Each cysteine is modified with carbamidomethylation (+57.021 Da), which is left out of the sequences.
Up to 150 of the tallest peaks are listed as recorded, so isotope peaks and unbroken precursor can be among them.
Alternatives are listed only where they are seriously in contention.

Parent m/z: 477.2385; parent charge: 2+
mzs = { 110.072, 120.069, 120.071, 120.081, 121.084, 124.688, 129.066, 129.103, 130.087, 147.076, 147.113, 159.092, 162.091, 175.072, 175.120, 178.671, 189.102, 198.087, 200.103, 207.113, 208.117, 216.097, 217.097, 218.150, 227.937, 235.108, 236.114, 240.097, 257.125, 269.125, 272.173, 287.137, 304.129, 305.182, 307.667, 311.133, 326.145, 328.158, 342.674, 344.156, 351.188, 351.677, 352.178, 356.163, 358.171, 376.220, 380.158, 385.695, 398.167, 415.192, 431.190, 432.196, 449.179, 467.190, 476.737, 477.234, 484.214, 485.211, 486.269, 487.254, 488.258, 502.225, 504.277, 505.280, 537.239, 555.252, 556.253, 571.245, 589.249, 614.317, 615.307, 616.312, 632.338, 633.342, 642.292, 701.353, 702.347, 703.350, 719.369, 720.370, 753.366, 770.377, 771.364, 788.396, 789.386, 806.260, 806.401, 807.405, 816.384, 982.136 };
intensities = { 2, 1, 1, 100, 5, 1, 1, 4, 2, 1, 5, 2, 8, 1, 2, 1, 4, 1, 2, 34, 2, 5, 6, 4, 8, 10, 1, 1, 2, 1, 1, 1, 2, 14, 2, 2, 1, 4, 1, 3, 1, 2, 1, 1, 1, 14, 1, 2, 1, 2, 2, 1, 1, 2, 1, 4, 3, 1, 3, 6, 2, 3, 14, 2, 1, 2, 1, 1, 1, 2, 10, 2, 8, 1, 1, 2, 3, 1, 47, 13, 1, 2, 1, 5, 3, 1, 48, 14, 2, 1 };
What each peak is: 147.113 -> y1 | 218.150 -> y2 | 305.182 -> y3 | 376.220 -> y4 | 504.277 -> y5 | 632.338 -> y6 | 719.369 -> y7 | 806.401 -> y8 | 235.108 -> b2 | 129.103 -> y1-H2O | 130.087 -> y1-NH3 | 486.269 -> y5-H2O | 487.254 -> y5-NH3 | 615.307 -> y6-NH3 | 307.667 -> y6-H2O²⁺ | 701.353 -> y7-H2O | 702.347 -> y7-NH3 | 351.677 -> y7-NH3²⁺ | 788.396 -> y8-H2O | 217.097 -> b2-H2O | 304.129 -> b3-H2O | 207.113 -> a2 | 147.076 -> int(SS-CO) | 175.072 -> int(SS) | 198.087 -> int(SQ-H2O) | 200.103 -> int(QA) | 216.097 -> int(SQ) | 257.125 -> int(QQ) | 269.125 -> int(QAS-H2O) | 287.137 -> int(QAS) | 326.145 -> int(SQQ-H2O) | 344.156 -> int(SQQ) | 358.171 -> int(QASA) | 415.192 -> int(SQQA) | 431.190 -> int(SSQQ) | 120.081 -> immonium F | 121.084 -> immonium F+i | 208.117 -> a2+i | 236.114 -> b2+i | 352.178 -> y7-NH3²⁺+i | 432.196 -> int(SSQQ)+i | 488.258 -> y5-NH3+i | 505.280 -> y5+i | 616.312 -> y6-NH3+i | 633.342 -> y6+i | 703.350 -> y7-NH3+i | 720.370 -> y7+i | 807.405 -> y8+i
Proposed sequence: FSSQQASAK
Certainty: confident
Next best: none found
Molecular formula: C40H64N12O15; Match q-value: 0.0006

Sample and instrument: The study covers Mus musculus and Heterocephalus glaber. The sample: extract: in-gel tryptic digest. Cleaved with trypsin. Measured on Orbitrap Exploris 480 (HCD).